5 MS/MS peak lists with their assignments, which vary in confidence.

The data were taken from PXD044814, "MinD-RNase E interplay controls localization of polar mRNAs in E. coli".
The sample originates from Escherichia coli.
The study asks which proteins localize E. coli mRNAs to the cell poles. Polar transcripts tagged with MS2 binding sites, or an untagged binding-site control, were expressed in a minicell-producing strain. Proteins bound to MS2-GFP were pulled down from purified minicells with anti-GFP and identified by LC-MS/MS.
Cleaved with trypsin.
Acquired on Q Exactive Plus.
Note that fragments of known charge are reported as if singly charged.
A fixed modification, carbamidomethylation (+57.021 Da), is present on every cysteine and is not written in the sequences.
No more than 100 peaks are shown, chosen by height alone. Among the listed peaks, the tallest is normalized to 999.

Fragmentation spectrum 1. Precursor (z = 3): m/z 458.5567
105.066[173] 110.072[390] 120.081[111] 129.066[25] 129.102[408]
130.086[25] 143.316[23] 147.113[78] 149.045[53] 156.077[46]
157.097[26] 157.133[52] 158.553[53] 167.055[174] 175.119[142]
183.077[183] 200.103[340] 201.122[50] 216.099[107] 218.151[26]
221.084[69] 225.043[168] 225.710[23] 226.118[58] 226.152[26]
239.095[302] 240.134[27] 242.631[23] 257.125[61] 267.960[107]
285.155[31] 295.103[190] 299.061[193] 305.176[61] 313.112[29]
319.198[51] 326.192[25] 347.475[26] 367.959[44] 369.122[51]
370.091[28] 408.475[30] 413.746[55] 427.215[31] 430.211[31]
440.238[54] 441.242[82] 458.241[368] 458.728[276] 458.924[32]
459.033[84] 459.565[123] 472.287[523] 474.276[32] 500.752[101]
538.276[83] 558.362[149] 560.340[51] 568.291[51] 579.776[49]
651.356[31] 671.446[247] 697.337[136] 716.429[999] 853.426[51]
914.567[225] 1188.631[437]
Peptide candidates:
* SQTGFGVEQGRAH [0.90]
Chemical formula: C57H88N20O20 | Explained intensity: 13% | Order taken from the database: S1-Q2, T3-G4, G6-V7, G10-A12
Peak annotations:
110.072	imm(H)
120.081	imm(F)
156.077	y1
216.099	b2
427.215	y8^2
440.238	y4
500.752	y9^2
568.291	y5
579.776	y11^2
697.337	y6
853.426	y8

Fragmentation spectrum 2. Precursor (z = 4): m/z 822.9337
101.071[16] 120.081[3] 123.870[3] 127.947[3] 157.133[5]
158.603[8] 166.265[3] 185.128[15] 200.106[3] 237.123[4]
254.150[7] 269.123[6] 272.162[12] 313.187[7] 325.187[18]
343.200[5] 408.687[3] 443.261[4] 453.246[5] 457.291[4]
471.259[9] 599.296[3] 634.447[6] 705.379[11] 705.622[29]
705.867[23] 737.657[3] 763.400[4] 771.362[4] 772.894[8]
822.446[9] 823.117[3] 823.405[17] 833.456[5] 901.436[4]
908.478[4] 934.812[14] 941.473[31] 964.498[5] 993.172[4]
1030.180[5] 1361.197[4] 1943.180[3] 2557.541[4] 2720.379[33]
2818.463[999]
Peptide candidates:
* LAQSAPPYGNTIARQPVSASDFALQFTPGKR [0.60]
Peak annotations:
101.071	imm(Q)
120.081	imm(F)
157.133	a2
185.128	b2
313.187	b3
325.187	int(QPV)
443.261	a5
453.246	b5-H2O
457.291	y4
471.259	b5
833.456	y7
1361.197	y25^2
2818.463	y26

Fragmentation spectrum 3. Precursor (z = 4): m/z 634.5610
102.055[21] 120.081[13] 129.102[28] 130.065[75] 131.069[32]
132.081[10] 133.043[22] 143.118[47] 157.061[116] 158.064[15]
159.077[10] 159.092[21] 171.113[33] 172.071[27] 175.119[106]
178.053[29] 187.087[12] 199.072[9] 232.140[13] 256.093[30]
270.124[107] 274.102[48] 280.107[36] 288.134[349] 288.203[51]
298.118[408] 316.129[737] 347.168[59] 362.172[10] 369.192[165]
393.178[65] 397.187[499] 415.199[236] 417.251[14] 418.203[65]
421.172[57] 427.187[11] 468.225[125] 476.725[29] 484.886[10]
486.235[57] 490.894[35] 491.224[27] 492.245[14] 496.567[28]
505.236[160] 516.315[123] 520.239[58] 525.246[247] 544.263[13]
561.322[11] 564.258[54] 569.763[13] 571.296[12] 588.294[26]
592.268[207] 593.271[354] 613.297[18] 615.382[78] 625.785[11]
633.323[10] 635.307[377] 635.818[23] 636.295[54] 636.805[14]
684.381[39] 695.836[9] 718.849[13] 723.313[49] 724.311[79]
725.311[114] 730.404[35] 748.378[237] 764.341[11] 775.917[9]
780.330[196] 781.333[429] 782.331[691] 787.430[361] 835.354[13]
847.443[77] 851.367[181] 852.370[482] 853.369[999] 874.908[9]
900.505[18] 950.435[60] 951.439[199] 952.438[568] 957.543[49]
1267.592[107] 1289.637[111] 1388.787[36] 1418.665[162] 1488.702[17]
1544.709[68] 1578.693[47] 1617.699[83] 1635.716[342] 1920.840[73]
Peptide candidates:
* TTKLHVHDENNECGIGDVVEIR [0.99]
Chemical formula: C105H171N33O38S | Explained intensity: 20% | Order taken from the database: T1-N10
Peak annotations:
102.055	imm(E)
133.043	imm(C(cam))
175.119	y1
288.203	y2
417.251	y3
516.315	y4
588.294	b10^2
615.382	y5
636.805	b11-NH3^2
730.404	y6
781.333	b13-NH3^2
787.430	y7
851.367	y15-NH3^2
874.908	b15^2
900.505	y8
957.543	y9
1289.637	b11
1418.665	b12
1578.693	b13
1617.699	b14-H2O
1635.716	b14
1920.840	b17

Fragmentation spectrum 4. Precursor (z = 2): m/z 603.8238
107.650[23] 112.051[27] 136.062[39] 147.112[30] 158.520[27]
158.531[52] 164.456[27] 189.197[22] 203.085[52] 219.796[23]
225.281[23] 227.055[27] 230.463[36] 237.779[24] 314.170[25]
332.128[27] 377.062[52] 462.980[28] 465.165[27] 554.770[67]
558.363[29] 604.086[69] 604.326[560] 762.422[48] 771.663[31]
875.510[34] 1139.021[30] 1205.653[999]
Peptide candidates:
* AMELLTGKSEK [0.90]
Chemical formula: C51H91N13O18S | Explained intensity: 8% | Order taken from the database: A1-M2, L5-E10
Peak annotations:
147.112	y1
203.085	b2
332.128	b3
762.422	y7
875.510	y8

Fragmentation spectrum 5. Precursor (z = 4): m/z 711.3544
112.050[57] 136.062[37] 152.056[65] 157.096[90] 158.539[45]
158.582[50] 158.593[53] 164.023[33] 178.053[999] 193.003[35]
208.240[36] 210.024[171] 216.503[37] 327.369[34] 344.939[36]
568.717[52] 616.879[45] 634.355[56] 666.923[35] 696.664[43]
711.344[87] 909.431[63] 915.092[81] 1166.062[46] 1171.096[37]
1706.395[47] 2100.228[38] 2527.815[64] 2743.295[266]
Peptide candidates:
* VGEEVEIVGIKETQKSTCTGVEM(ox)FR [0.60]
Peak annotations:
157.096	b2
909.431	y15^2
2743.295	y24